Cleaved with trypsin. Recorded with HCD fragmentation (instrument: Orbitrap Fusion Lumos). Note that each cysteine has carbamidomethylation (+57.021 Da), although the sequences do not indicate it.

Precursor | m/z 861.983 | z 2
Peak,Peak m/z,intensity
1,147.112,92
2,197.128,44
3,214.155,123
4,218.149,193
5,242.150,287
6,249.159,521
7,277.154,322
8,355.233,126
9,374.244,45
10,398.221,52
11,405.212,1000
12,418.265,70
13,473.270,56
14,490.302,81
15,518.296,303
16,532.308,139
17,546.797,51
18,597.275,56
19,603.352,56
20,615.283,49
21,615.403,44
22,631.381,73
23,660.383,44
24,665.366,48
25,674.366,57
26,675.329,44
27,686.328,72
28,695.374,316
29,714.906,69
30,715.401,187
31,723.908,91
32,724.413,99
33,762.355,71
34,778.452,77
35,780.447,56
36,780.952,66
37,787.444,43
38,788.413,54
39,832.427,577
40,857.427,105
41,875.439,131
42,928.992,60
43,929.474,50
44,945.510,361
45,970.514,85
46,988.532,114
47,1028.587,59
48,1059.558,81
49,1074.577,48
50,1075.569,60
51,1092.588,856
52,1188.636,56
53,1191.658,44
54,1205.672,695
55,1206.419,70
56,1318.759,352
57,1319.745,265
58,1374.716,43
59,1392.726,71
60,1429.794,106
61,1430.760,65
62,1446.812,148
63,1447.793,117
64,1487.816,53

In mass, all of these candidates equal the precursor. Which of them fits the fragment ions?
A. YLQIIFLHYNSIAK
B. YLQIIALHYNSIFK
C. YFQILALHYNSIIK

Answer: A

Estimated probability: 0.99
Assigned peaks: 405.212 b3; 1092.588 y9; 1205.672 y10; 832.427 y7; 249.159 a2; 945.510 y8; 1318.759 y11; 277.154 b2; 695.374 y6; 518.296 b4; 242.150 LQ internal; 218.149 y2; 715.401 y12-NH3++; 1446.812 y12; 532.308 y5; 355.233 LQI internal; 214.155 LQ-CO internal; 1429.794 y12-NH3; 724.413 y12++ 13C; 147.112 y1; 723.908 y12++; 490.302 a4; 778.452 b6; 631.381 b5; 1392.726 b11; 418.265 y4; 714.906 y12-H2O++; 780.952 y13++ 13C; 1075.569 y9-NH3; 1028.587 b8; 1188.636 y10-NH3; 473.270 y8++; 780.447 y13++; 1487.816 b12-H2O; 398.221 FLH internal; 546.797 y9++; 1074.577 y9-H2O; 374.244 IIF internal; 1191.658 b9; 1374.716 b11-H2O